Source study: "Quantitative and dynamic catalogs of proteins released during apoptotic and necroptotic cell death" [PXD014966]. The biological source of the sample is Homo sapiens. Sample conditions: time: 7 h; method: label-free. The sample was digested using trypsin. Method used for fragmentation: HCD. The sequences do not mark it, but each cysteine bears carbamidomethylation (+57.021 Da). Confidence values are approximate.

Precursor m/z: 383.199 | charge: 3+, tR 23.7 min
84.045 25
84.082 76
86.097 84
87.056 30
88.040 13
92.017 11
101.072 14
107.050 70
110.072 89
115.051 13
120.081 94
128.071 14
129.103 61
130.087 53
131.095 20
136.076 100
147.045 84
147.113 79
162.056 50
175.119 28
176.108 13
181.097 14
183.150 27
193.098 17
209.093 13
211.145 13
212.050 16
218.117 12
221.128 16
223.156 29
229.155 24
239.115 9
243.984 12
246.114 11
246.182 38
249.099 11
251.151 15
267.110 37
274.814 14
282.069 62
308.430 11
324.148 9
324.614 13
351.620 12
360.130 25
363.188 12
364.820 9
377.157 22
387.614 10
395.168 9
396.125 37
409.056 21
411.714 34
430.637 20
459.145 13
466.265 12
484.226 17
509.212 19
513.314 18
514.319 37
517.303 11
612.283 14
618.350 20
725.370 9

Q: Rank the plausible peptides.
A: EPVPLQHGDR [0.99]

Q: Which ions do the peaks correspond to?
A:
mz,ion
84.045,Imm-E-H2O
86.097,Imm-L/I
88.040,Imm-D
101.072,Imm-Q
110.072,Imm-H
175.119,y1
209.093,b2-H2O
274.814,y7(3+)
363.188,y6(2+)
411.714,y7(2+)
484.226,y4
612.283,y5
725.370,y6